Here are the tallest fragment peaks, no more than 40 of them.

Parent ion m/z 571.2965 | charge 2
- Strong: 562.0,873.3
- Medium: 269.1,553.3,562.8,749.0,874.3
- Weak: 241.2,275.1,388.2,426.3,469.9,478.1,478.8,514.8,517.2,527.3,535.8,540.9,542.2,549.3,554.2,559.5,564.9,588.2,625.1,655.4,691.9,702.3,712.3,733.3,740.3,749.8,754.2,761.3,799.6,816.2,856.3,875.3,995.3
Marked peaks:
mz,ion
275.1,y3 +GAK
388.2,y4 +L
517.2,y5 +E
588.2,y6 +A
702.3,y7 +N
816.2,y8 +N
873.3,y9 +G
269.1,b2 +(+26)-LE
625.1,b6
754.2,b7 +E
995.3,b10 +LGA
856.3,y9-NH3
241.2,a2
562.0,precursor-H2O 2+
874.3,y9 M+1
Candidate sequences:
- (+26)-LEGNNAELGAK (70%)
- none of these (30%)

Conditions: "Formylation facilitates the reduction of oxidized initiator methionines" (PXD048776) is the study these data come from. The biological material was derived from Escherichia coli. Experimental condition: method: C18 nanoLC, Orbitrap Fusion Lumos, positive mode, DDA CID. Proteolysis was carried out with trypsin. The method of fragmentation was CID. Low-resolution MS/MS; allow 0.5 m/z on fragment masses.